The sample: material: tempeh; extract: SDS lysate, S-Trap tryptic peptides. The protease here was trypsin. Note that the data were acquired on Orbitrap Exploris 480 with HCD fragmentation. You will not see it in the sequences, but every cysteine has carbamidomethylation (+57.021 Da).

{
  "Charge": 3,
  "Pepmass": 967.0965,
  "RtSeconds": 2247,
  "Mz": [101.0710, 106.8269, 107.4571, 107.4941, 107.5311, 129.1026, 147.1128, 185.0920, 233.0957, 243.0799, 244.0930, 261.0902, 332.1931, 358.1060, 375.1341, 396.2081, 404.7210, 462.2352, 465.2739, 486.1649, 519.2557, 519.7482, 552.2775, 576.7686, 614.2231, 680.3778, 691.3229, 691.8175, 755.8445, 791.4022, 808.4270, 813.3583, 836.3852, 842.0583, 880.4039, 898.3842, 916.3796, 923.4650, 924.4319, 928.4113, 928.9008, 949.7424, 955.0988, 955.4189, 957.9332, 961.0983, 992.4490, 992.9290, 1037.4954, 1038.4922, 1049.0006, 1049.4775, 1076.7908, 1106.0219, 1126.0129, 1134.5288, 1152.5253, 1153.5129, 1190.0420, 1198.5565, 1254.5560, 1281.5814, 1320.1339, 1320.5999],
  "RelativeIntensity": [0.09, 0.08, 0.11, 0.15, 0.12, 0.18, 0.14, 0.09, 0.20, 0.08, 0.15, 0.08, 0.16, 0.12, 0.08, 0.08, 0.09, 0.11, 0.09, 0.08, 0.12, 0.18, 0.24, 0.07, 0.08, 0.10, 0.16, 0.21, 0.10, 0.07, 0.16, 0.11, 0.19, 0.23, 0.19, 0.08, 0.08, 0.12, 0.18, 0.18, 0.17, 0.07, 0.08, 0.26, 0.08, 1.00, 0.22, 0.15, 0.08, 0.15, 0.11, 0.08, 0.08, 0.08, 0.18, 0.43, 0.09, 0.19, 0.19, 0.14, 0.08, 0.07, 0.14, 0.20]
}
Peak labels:
961.10,precursor-H2O+++
1134.53,y21++
552.28,y6+
842.06,y23+++
992.45,y18++
233.10,a2+
880.40,y24+++
1190.04,y22-NH3++
129.10,y1-H2O+
928.41,y17++
1126.01,y21-NH3++
808.43,y8+
691.32,y13++
332.19,y4+
244.09,internal DQ
147.11,y1+
1198.56,y22++
519.26,y10++
358.11,b3-H2O+
923.47,y9+
813.36,y15++
1049.00,y19++
462.24,y9++
755.84,y14++
680.38,y7+
1152.53,y11+
101.07,immonium Q
404.72,y8++
243.08,b2-H2O+
486.16,b4-H2O+
614.22,b5-H2O+
375.13,internal MDQ
898.38,b8-H2O+
261.09,b2+
916.38,b8+
396.21,y8-NH3++
1106.02,y20++
1037.50,y10+
791.40,y8-NH3+
576.77,y11++
Interpretation: EMDQQGNLKTEN(+0.98)ETQDNDQKGYGGAK, probability 0.45; alternatively EMDQQGNLKTENETQDN(+0.98)DQKGYGGAK, probability 0.40; alternatively EMDQQGNLKTENETQ(+0.98)DNDQKGYGGAK, probability 0.15